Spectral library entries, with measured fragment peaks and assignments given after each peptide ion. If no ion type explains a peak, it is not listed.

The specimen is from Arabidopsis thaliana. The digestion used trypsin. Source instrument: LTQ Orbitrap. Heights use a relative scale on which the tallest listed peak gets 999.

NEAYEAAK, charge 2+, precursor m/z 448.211
[129.101, 999] y1-H2O;[130.086, 277] y1-NH3;[136.075, 527] imm Y;[147.112, 317] y1;[216.096, 479] a2;[244.090, 339] b2;[289.187, 634] y3;[581.290, 921] y5;
[652.328, 895] y6
Probability: 95%

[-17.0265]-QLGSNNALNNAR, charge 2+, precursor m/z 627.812
[175.119, 218] y1;[197.128, 163] a2;[225.123, 368] b2;[241.095, 53] int(GSN-H2O);[246.156, 251] y2;[254.151, 60] a3;[259.102, 75] int(GSN);[341.183, 75] a4;
[351.166, 144] b4-H2O;[360.199, 296] y3;[369.180, 101] b4;[373.144, 53] int(GSNN);[457.216, 142] y4-NH3;[465.211, 89] b5-H2O;[466.197, 52] b5-NH3;[474.242, 997] y4;
[483.223, 64] b5;[507.240, 103] y10-NH3++;[570.303, 53] y5-NH3;[580.237, 273] b6-NH3;[587.327, 999] y5;[619.298, 111] precursor-NH3++;[650.292, 84] b7-H2O;[651.276, 187] b7-NH3;
[658.363, 730] y6;[668.301, 565] b7;[755.379, 152] y7-NH3;[772.405, 716] y7;[869.424, 157] y8-NH3;[886.448, 249] y8
Probability: 99%